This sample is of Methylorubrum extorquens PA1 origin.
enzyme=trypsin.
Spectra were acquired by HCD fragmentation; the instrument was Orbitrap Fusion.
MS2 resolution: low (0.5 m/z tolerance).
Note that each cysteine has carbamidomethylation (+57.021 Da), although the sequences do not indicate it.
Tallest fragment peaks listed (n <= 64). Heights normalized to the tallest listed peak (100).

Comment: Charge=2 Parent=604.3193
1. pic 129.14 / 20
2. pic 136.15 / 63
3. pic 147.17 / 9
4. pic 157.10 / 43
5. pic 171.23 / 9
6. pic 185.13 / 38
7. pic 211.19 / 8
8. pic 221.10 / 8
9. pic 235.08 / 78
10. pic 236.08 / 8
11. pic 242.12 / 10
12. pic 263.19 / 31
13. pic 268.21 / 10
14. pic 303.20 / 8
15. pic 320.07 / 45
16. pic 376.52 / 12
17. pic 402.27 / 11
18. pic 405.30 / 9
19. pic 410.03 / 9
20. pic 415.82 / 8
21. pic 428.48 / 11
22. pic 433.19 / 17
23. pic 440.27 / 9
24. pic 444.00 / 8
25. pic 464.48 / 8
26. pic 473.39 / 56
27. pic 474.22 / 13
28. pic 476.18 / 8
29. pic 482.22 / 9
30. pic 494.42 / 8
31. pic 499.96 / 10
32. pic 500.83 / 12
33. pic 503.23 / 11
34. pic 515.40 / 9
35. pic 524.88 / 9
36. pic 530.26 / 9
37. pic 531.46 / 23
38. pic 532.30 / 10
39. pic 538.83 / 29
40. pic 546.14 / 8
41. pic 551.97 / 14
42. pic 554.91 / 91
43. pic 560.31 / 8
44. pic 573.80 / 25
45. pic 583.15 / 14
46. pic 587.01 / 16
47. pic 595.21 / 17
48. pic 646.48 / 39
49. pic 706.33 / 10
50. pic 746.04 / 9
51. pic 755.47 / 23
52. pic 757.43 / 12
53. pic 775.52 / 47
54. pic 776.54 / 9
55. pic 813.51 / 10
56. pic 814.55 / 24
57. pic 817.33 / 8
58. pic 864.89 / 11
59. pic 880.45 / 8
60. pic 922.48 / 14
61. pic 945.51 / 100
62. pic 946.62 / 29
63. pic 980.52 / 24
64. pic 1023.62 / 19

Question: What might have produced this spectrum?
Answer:
#1 VYGLEDERVK (confidence 99%)

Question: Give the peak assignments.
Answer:
- y1-18, 129.14
- imm(Y), 136.15
- y1, 147.17
- a2, 235.08
- b2, 263.19
- b3-17, 303.20
- b3, 320.07
- y3, 402.27
- a4, 405.30
- b4, 433.19
- y8(2+), 473.39
- y4, 531.46
- y4+i, 532.30
- y9(2+), 554.91
- prec-18(2+), 595.21
- y5, 646.48
- y6-18, 757.43
- y6, 775.52
- y6+i, 776.54
- y8, 945.51
- y8+i, 946.62